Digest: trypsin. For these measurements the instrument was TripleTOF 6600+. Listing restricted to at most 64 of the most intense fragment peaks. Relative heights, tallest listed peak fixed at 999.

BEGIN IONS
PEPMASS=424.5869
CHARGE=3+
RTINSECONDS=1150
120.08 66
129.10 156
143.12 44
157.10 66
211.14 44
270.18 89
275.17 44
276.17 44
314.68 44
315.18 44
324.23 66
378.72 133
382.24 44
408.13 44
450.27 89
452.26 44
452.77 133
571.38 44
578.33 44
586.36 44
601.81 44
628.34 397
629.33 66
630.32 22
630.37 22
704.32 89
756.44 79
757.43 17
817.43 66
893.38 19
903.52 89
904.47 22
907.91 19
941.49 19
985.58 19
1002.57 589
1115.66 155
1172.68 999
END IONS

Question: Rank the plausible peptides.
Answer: VGIVFKPENLR [99%]

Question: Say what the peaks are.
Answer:
mz,ion
1172.68,y10
1002.57,y8
628.34,y5
129.10,a2
1115.66,y9
378.72,y6^2
270.18,b3
903.52,y7
756.44,y6
157.10,b2
452.26,y7^2
578.33,y10-NH3^2

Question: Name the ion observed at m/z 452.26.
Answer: For m/z 452.26, the assignment is y7^2: the last 7 residues (FKPENLR), charge 2+.

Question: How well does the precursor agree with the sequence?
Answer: Calculated m/z: 424.5872; error: -0.7 ppm.

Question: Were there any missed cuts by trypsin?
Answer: It has none.

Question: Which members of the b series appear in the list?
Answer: b2 and b3.